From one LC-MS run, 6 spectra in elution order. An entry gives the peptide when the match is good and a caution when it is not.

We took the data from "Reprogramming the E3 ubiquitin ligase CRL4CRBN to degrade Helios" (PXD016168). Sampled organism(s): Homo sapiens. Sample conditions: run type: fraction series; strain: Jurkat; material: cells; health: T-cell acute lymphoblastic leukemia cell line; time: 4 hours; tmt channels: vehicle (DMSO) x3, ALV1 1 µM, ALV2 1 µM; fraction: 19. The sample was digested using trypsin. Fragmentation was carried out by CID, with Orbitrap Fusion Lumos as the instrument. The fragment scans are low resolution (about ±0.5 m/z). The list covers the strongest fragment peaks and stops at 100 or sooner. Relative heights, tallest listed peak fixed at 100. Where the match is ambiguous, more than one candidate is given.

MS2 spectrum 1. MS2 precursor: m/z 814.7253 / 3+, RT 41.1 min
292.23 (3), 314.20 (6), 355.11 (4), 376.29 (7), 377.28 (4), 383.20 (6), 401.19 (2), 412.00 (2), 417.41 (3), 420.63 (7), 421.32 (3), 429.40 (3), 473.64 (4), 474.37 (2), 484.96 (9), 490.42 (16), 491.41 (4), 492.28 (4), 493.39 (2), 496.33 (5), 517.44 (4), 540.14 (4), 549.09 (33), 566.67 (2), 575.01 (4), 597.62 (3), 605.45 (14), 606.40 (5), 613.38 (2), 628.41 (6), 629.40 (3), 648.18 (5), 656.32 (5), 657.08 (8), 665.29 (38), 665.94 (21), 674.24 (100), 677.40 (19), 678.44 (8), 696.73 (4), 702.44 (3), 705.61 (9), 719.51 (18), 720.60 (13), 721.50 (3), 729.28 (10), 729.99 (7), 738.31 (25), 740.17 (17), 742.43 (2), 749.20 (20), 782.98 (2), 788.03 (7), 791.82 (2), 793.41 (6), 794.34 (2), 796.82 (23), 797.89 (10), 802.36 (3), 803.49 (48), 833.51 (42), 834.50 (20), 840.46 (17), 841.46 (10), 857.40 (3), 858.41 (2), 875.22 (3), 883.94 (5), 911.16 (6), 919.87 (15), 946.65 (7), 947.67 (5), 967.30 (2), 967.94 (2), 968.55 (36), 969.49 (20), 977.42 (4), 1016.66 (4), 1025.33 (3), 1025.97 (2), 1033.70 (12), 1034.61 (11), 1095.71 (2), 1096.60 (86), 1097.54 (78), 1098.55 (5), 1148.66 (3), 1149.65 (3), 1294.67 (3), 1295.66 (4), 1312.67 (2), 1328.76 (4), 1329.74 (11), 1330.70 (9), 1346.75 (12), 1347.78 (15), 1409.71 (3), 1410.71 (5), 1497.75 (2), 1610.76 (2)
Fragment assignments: y1 at 376.29, b2-18 at 474.37, b6^2+ at 484.96, y2 at 490.42, y2 13C at 491.41, b7^2+ at 549.09, y8^2+ at 575.01, y3 at 605.45, y3 13C at 606.40, y10^2+ at 674.24, b4 at 677.40, b4 13C at 678.44, y4-17 at 702.44, b10^2+ at 705.61, y4 at 719.51, y11^2+ at 738.31, b11-18^2+ at 740.17, b11^2+ at 749.20, y5 at 833.51, y5 13C at 834.50, b5 at 840.46, b5 13C at 841.46, b14^2+ at 919.87, y6 at 946.65, b6 at 968.55, b6 13C at 969.49, y7-17 at 1016.66, y7 or y16^2+ at 1033.70, b7 at 1096.60, y8 at 1148.66, b9 at 1294.67, y10-18 at 1328.76, y10-17 at 1329.74, y10-17 13C at 1330.70, y10 at 1346.75, b10 at 1409.71
What it could be:
1. [TMT6plex]-M[Oxidation]N[Deamidated]GQYQQPTDSLNNDNK[TMT6plex], probability 0.90
2. [TMT6plex]-M[Oxidation]NGQ[Deamidated]YQQPTDSLNNDNK[TMT6plex], probability 0.05
The peaks do not settle the modification site.

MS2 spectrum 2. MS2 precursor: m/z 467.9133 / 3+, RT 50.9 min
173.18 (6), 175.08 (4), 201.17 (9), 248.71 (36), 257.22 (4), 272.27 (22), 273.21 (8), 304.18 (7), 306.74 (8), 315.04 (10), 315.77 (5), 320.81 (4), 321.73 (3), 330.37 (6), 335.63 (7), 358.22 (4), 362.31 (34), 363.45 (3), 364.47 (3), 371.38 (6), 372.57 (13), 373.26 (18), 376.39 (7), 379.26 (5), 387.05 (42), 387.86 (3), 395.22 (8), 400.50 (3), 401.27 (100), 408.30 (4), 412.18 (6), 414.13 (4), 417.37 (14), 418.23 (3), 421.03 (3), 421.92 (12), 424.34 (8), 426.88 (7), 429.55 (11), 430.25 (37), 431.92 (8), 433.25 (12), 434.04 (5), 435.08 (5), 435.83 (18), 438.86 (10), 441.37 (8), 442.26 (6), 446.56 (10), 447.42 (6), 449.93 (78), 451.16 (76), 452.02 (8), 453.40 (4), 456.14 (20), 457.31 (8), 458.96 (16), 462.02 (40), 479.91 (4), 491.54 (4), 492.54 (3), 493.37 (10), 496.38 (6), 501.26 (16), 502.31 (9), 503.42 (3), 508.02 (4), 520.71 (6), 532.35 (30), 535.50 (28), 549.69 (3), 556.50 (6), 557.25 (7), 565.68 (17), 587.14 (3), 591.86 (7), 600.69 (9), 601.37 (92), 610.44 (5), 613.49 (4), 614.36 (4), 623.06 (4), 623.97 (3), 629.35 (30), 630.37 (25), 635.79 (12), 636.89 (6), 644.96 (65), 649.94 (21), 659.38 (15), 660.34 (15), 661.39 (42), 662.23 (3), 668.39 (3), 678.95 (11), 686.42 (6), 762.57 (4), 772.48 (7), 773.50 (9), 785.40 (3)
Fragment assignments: y1 at 175.08, y2 at 272.27, b4^2+ at 387.05, y7^2+ at 429.55, y8^2+ at 493.37, y4 at 501.26, y5 at 629.35, b3 at 659.38, b4 at 772.48
What it could be:
1. [TMT6plex]-WQDIQNDPR with an M+1 precursor, probability 0.50
2. another sequence or form, probability 0.50

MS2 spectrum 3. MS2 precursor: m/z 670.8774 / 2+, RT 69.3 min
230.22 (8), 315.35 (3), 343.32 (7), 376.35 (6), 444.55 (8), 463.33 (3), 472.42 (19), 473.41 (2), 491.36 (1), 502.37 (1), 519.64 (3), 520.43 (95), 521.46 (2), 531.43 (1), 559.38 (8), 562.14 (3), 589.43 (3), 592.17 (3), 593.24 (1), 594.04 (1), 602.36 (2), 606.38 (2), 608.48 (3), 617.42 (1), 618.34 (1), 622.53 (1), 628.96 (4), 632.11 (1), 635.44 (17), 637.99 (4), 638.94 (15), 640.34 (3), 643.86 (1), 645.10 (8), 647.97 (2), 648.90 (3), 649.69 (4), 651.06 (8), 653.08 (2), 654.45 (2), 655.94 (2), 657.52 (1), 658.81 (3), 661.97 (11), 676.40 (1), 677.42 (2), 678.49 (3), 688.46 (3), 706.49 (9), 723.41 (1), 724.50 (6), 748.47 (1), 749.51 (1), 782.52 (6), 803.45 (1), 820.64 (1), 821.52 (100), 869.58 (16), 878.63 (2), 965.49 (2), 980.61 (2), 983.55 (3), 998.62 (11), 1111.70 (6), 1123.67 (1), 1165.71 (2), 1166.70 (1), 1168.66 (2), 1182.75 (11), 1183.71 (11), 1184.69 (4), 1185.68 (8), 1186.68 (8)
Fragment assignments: a1 at 315.35, b1 at 343.32, y1 at 376.35, y2 at 463.33, b2 at 472.42, b2 13C at 473.41, y3 at 520.43, y3 13C at 521.46, b3 at 559.38, y4 at 635.44, precursor-18^2+ at 661.97, a4 at 678.49, b4-18 at 688.46, b4 at 706.49, y5 at 782.52, b5 at 821.52, y6 at 869.58, b7 at 965.49, y7 at 998.62
What it could be:
1. [TMT6plex]-LESFN[Deamidated]GSK[TMT6plex], probability 0.99

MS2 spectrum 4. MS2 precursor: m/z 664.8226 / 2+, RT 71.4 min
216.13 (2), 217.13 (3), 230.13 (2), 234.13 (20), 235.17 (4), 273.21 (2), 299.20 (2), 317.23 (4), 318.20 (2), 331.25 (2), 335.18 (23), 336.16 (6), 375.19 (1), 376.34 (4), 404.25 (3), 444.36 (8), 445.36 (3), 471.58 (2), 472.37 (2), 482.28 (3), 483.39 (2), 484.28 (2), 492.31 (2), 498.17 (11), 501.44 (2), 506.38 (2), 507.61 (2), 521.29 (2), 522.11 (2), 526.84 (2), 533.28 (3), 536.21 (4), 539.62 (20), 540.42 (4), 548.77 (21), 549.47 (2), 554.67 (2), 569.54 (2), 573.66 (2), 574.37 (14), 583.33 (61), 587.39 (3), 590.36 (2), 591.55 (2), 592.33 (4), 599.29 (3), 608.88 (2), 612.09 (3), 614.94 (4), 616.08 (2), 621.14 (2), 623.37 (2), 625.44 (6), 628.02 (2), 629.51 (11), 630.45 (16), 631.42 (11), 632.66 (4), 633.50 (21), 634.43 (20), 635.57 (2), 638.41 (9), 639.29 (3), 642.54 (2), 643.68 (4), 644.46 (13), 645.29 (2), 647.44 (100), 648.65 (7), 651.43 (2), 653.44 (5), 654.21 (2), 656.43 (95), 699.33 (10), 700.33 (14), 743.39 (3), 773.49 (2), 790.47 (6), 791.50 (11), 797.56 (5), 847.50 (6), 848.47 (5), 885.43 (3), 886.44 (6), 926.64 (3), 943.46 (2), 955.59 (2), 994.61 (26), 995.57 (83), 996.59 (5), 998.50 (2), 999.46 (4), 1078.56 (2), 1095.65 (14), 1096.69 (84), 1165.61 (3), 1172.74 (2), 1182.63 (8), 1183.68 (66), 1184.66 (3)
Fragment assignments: y2-17 at 217.13, y2 at 234.13, y3-18 at 317.23, b1 at 331.25, y3 at 335.18, b2 at 444.36, b2 13C at 445.36, y4 at 482.28, b3 at 501.44, y5-18 at 521.29, b4 at 630.45, y6 at 699.33, b5 at 790.47, b6 at 847.50, y8 at 885.43, b7 at 994.61, b8 at 1095.65, b9 at 1182.63
What it could be:
1. [TMT6plex]-TLGEC[Carbamidomethyl]GFTSQ, probability 0.99

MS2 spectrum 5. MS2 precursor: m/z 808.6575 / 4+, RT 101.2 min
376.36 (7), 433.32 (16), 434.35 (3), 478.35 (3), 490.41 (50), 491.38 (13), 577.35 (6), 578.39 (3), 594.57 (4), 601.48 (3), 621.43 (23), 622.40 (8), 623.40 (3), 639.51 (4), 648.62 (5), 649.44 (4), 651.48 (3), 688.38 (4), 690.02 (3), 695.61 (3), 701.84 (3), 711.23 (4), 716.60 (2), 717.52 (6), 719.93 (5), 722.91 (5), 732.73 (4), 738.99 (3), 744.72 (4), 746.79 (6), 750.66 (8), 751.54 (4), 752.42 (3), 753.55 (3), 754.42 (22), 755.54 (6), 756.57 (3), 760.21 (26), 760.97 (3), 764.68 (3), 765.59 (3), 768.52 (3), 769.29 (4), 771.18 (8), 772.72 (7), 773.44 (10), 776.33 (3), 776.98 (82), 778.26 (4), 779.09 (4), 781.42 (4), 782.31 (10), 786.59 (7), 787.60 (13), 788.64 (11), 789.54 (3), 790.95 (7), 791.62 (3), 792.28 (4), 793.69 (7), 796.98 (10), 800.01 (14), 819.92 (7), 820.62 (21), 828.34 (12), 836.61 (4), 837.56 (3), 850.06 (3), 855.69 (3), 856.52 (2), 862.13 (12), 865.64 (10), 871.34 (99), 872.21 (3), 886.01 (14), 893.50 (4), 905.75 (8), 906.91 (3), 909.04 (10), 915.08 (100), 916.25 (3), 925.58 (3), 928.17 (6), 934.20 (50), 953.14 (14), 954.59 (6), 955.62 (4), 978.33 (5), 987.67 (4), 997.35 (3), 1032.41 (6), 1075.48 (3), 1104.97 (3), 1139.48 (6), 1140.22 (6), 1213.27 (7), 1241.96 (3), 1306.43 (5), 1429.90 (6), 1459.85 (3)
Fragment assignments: y1 at 376.36, y2 at 433.32, y2 13C at 434.35, y3 at 490.41, y3 13C at 491.38, y4 at 621.43, y4 13C at 622.40, b19^3+ at 760.21, y13^2+ at 796.98, b13^2+ at 820.62, b21^3+ at 828.34, b22^3+ at 871.34, y23-18^3+ at 886.01, b23^3+ at 915.08, b24^3+ at 934.20, b25^3+ at 953.14, y7 at 954.59, y7 13C at 955.62
What it could be:
1. [TMT6plex]-SNQLFN[Deamidated]GHGGHIM[Oxidation]PPTQSQFGEMGGK[TMT6plex], probability 0.80
2. [TMT6plex]-SN[Deamidated]QLFNGHGGHIM[Oxidation]PPTQSQFGEMGGK[TMT6plex], probability 0.05
3. another sequence or form, probability 0.15

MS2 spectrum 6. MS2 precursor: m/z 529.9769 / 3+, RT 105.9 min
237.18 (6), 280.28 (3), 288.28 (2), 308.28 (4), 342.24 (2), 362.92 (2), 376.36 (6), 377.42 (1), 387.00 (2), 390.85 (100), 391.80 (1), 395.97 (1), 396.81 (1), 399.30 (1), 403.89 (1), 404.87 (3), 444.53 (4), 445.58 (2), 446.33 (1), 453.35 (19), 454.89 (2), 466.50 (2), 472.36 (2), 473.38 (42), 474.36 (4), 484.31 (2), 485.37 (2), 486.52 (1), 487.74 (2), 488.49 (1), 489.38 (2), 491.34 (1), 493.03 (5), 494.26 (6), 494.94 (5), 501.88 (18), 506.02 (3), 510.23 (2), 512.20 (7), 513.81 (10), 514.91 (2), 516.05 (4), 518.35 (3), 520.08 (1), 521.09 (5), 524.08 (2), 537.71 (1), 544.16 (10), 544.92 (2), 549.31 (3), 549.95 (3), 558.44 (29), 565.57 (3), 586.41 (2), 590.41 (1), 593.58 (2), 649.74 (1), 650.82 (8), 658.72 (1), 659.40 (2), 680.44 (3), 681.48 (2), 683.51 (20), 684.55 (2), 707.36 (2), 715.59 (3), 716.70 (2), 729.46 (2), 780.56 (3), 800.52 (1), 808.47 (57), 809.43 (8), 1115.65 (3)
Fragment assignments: y2^2+ at 237.18, y1 at 376.36, y1 13C at 377.42, y5^2+ at 390.85, b5^2+ at 404.87, b6^2+ at 453.35, y2 at 473.38, y2 13C at 474.36, b7^2+ at 501.88, b8-18^2+ at 549.31, b8^2+ at 558.44, y3 at 586.41, b4 at 680.44, b4 13C at 681.48, y4 at 683.51, y4 13C at 684.55, y5 at 780.56, b5 at 808.47, b5 13C at 809.43, b8 at 1115.65
What it could be:
1. [TMT6plex]-FSTDQPPLPK[TMT6plex], probability 0.99